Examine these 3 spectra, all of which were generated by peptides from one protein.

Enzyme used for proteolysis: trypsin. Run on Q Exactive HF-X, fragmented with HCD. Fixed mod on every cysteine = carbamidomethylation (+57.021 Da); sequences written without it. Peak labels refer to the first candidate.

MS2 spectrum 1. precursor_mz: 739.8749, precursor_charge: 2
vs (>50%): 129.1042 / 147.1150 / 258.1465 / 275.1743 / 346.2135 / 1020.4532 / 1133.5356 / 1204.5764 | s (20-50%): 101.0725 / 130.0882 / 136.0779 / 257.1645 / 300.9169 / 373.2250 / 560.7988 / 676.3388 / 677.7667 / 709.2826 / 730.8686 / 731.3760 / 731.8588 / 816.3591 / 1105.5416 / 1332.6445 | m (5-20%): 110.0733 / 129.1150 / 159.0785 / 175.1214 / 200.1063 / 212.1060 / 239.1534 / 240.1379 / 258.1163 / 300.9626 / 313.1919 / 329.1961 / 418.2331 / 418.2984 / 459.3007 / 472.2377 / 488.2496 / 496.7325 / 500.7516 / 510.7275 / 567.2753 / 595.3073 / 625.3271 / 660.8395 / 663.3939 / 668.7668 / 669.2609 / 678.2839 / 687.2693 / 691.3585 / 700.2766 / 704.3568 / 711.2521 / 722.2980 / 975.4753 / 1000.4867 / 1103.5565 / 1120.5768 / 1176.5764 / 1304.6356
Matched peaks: 1204.5764 -> b12, 129.1042 -> y1-H2O, 147.1150 -> y1, 1133.5356 -> b11, 346.2135 -> y3, 1020.4532 -> b10, 275.1743 -> y2, 258.1465 -> y2-NH3, 1332.6445 -> b13, 101.0725 -> Q immonium, 130.0882 -> y1-NH3, 1105.5416 -> a11, 730.8686 -> parent-H2O²⁺, 257.1645 -> y2-H2O, 816.3591 -> b8, 560.7988 -> y10²⁺, 212.1060 -> b3-H2O, 663.3939 -> y6, 660.8395 -> y12²⁺, 1176.5764 -> a12, 704.3568 -> y13²⁺, 200.1063 -> int(AQ), 510.7275 -> b10²⁺, 459.3007 -> y4, 129.1150 -> R immonium, 159.0785 -> b2, 567.2753 -> b11²⁺, 1304.6356 -> a13, 313.1919 -> int(IAQ), 1103.5565 -> y10-NH3, 625.3271 -> y11²⁺
Match: ASAEGERDGFIAQK
Confidence: 0.99

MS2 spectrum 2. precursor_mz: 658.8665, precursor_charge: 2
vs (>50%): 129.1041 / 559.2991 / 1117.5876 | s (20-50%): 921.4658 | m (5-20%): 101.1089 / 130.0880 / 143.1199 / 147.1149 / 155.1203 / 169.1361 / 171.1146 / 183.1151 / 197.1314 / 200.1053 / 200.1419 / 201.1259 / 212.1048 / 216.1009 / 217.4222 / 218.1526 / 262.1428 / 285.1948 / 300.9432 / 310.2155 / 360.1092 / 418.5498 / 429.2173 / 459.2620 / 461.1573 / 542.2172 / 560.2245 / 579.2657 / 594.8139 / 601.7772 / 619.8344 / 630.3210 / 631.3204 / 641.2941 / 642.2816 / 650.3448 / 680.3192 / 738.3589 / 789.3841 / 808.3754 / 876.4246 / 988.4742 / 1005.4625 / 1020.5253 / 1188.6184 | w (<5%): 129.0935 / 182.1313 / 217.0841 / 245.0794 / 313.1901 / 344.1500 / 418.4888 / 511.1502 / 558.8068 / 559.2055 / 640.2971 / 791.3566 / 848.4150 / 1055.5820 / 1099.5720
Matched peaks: 129.1041 -> y1-H2O, 559.2991 -> y10²⁺, 1117.5876 -> y10, 921.4658 -> y8, 200.1419 -> b2, 169.1361 -> int(PV-CO), 197.1314 -> int(PV), 147.1149 -> y1, 1188.6184 -> y11, 808.3754 -> y7, 262.1428 -> y2, 680.3192 -> y6, 1020.5253 -> y9, 594.8139 -> y11²⁺, 579.2657 -> y5, 183.1151 -> b2-NH3, 130.0880 -> y1-NH3, 310.2155 -> int(PVL), 650.3448 -> parent-NH3²⁺, 101.1089 -> a1, 245.0794 -> int(ED), 217.0841 -> int(ED-CO), 1055.5820 -> b10, 1099.5720 -> y10-H2O, 182.1313 -> b2-H2O, 791.3566 -> y7-NH3
Match: KAPVLQTSTEDK
Confidence: 0.99

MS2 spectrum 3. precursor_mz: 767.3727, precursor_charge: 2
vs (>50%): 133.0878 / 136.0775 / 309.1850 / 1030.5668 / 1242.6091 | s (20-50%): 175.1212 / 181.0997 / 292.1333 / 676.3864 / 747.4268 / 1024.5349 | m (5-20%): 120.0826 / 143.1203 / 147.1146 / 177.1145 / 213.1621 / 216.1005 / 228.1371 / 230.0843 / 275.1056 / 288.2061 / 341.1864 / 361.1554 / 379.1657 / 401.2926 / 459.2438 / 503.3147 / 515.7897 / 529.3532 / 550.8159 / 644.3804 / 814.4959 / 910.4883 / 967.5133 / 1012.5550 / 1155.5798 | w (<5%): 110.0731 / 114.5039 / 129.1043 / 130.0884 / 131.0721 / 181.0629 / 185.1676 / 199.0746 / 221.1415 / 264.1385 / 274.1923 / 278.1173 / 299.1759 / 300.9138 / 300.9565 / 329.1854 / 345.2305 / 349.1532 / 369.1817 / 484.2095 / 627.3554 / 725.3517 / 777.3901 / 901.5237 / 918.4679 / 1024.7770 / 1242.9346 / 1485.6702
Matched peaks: 136.0775 -> Y immonium, 1242.6091 -> y12, 1024.5349 -> y10, 292.1333 -> b2, 676.3864 -> y6, 175.1212 -> y1, 747.4268 -> y7, 379.1657 -> b3, 120.0826 -> F immonium, 1155.5798 -> y11, 967.5133 -> y9, 361.1554 -> b3-H2O, 275.1056 -> b2-NH3, 216.1005 -> int(QS), 910.4883 -> y8, 264.1385 -> a2, 274.1923 -> y2, 278.1173 -> int(GGY), 345.2305 -> y3, 349.1532 -> int(GGYA)
Match: YQSMGGYAPSFAVR
Confidence: 0.99

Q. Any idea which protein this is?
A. NlpC/P60 family protein (RAK27_03750, A0AAW9JR37, Carnobacterium maltaromaticum).

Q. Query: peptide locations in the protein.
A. ASAEGERDGFIAQK (208-221), KAPVLQTSTEDK (240-251), YQSMGGYAPSFAVR (381-394).

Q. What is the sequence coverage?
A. 40 of 397 residues, which is 10%.